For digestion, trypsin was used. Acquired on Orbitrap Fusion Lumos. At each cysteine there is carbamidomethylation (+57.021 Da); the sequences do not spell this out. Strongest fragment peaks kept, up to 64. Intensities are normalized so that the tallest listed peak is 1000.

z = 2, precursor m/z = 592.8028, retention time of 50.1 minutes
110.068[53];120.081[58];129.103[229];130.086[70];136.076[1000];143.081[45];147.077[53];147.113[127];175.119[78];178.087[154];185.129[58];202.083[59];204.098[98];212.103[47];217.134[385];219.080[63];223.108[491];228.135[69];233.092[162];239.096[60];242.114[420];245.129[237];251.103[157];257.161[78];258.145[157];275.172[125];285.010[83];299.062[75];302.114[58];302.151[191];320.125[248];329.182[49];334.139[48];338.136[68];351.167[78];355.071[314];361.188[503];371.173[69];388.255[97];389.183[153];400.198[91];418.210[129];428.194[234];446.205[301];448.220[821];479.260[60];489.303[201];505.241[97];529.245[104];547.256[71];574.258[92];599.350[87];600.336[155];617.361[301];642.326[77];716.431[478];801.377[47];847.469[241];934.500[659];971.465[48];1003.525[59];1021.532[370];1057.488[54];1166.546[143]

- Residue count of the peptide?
  The peptide has 10 residues.

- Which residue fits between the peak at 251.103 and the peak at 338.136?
  The residue matching the gap of 87.033 is serine (S), residue mass 87.032.

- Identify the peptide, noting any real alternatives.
    YSSMVQTIQK, probability 0.99

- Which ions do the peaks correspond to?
  * 136.076 = imm(Y)
* 934.500 = y8
* 223.108 = a2
* 716.431 = y6
* 1021.532 = y9
* 617.361 = y5
* 446.205 = int SMVQ
* 320.125 = b3-H2O
* 847.469 = y7
* 129.103 = y1-H2O
* 489.303 = y4
* 233.092 = b2-H2O
* 258.145 = y2-NH3
* 251.103 = b2
* 600.336 = y5-NH3
* 147.113 = y1
* 275.172 = y2
* 388.255 = y3
* 599.350 = y5-H2O
* 257.161 = y2-H2O
* 130.086 = y1-NH3
* 228.135 = int VQ
* 338.136 = b3
* 219.080 = int SM
* 1003.525 = y9-H2O
* 329.182 = int VQT

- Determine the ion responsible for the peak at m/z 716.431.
  m/z 716.431: y6, the last 6 residues (VQTIQK), charge 1+.